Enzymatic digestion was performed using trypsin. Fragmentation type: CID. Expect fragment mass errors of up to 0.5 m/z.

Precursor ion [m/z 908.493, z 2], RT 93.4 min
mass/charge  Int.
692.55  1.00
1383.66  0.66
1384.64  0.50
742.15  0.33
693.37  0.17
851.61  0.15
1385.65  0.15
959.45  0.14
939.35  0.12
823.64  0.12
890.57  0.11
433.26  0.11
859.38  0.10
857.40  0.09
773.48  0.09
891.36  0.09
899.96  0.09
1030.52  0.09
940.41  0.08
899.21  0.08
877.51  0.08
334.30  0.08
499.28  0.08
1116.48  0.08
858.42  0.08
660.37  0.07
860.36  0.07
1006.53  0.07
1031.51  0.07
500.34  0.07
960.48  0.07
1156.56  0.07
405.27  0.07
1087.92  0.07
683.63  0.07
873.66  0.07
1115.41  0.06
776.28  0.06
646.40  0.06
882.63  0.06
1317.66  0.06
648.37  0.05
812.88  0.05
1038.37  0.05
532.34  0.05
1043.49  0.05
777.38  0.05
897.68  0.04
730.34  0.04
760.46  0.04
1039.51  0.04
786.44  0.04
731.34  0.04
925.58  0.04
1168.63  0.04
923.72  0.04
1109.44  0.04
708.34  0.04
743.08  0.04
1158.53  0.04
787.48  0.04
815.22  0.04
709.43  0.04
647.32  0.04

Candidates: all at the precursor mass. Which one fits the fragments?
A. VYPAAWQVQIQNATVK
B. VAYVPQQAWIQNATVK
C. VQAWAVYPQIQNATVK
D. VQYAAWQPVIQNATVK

Answer: B
Counting the matched b and y ions gives 10 for A, 17 for B, 6 for C and 6 for D.

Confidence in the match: almost certain
What each peak is: 405.27 a4, 433.26 b4, 532.34 y5, 660.37 y6, 692.55 y12²⁺, 742.15 y13²⁺, 773.48 y7, 786.44 b7, 823.64 y14²⁺, 857.40 b8, 859.38 y15²⁺, 899.21 prec-H2O²⁺, 959.45 y8, 960.48 y8 isotope, 1030.52 y9, 1043.49 b9, 1156.56 b10, 1158.53 y10, 1383.66 y12, 1384.64 y12 isotope